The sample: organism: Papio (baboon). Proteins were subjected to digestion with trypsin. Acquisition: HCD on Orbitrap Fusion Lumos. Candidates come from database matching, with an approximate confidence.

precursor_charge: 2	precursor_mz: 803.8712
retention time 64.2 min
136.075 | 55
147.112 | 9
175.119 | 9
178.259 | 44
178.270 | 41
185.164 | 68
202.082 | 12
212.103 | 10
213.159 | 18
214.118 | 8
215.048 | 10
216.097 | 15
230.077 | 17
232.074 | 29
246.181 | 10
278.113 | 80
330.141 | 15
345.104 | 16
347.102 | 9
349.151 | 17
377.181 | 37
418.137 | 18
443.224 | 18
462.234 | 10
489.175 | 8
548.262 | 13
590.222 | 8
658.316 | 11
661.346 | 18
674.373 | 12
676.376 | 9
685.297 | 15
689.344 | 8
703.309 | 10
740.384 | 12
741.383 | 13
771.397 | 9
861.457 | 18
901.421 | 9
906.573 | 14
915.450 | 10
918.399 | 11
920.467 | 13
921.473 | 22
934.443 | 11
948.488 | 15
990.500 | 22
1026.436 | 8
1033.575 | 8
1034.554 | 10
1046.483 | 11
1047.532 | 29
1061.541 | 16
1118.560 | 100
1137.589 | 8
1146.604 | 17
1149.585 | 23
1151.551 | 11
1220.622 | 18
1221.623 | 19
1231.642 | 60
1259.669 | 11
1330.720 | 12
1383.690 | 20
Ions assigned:
| m/z | ion |
|---|---|
| 689.34 | y6+ |
| 1118.56 | y10+ |
| 232.07 | b2+ +AC(+57.02) |
| 418.14 | b4+ +AD |
| 489.18 | b5+ +A |
| 590.22 | b6+ +T |
| 703.31 | b7+ +L |
| 918.40 | b9+ +SQ |
| 685.30 | b7-H2O+ |
Peptide call: AC(+57.02)ADATLSQITNNID
ID confidence: 0.75
Also possible: nothing close